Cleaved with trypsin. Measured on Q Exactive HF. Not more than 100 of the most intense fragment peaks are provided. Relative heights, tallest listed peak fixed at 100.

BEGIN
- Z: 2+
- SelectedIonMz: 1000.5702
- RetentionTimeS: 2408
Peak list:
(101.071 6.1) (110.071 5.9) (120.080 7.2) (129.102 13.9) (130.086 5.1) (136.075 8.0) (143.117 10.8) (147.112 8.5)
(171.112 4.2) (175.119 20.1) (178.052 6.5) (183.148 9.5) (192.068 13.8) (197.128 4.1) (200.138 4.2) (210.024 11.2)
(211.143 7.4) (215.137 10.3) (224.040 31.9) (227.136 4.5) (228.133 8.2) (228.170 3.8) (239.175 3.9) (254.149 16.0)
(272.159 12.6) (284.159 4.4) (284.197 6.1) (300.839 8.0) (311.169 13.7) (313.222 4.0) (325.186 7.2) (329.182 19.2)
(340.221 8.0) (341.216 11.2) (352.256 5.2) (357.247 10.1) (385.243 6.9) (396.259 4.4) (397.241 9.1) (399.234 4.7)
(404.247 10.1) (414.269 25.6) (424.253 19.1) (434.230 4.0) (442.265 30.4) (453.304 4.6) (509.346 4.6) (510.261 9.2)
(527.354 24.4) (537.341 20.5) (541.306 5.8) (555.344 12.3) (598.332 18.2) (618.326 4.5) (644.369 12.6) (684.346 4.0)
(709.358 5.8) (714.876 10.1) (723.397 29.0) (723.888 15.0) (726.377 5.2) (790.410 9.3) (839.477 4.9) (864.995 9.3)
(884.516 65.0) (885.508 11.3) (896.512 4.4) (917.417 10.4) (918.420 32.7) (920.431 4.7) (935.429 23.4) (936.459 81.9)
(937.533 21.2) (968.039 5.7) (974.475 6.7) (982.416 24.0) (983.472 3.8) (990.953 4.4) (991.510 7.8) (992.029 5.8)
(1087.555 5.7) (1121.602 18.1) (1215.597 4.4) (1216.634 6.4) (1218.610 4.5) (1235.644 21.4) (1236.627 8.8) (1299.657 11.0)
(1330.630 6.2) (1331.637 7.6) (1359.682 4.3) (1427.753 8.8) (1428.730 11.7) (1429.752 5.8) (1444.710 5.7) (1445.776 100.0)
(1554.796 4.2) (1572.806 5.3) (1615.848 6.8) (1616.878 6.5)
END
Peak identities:
y1 147.112
y4 404.247
y5 541.306
y6 598.332
y7 726.377
y8 839.477
y11 1121.602
y12 1235.644
y12²⁺ 618.326
y14 1445.776
y14²⁺ 723.397
y17²⁺ 864.995
b2 215.137
b3 272.159
b4 385.243
b5 442.265
b6 555.344
y1-H2O 129.102
y1-NH3 130.086
y7-NH3 709.358
y12-NH3 1218.610
y14-H2O 1427.753
y14-NH3²⁺ 714.876
b2-H2O 197.128
b3-H2O 254.149
b5-H2O 424.253
b6-H2O 537.341
a4 357.247
a5 414.269
a6 527.354
int GIG 228.133
int IGL 284.197
int PIN 325.186
int TGIG 329.182
int GIGL 341.216
int PINGQ 510.261
Q immonium 101.071
H immonium 110.071
Rank 1: LTGIGLPINGQPLQGHSGIK, weak, 50%; else LTGLGLPINGQPLQGHSGIK, weak, 50%
I/L variants: identical fragment masses.
Precursor neutral mass: 1999.126 Da